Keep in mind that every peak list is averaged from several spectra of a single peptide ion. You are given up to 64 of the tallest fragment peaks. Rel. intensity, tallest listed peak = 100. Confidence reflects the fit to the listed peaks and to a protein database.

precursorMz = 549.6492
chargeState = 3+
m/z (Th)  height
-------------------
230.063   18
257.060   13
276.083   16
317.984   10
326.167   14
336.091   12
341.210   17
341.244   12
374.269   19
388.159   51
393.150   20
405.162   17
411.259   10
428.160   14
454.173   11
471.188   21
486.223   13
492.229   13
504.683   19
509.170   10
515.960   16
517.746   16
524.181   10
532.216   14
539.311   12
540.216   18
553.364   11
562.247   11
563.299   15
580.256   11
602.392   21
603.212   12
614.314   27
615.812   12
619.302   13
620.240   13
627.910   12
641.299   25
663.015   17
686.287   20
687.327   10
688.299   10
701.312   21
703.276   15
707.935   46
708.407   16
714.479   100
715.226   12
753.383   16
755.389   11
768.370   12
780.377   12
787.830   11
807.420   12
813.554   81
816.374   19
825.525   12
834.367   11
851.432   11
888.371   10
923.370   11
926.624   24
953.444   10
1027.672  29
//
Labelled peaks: y3 +VKK (374.269) | y6 +LNI (714.479) | y7 +V (813.554) | y8 +I (926.624) | y9 +T (1027.672) | y11²⁺ +NI (627.910) | y12²⁺ +C(+57.02) (707.935) | y13³⁺ +M (515.960) | b5 (620.240) | b7 +TI (834.367) | b5-NH3 (603.212) | b6-H2O (703.276) | b7-H2O (816.374) | int(LNI) (341.210) | int(IVK) (341.244) | int(C(+57.02)NI) (388.159)
Peptide: TMC(+57.02)NITIVLNIVKK (firm)
Chemical formula: C72H131N19O20S2
Theoretical neutral mass: 1645.9259 Da
Backbone bonds with an ion: 8 of 13
Organism: Zea mays
Stretches of unproven order: N4-I5, L9-I11, V12-K14

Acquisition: The sample comes from Zea mays. Spectra were acquired by CID fragmentation.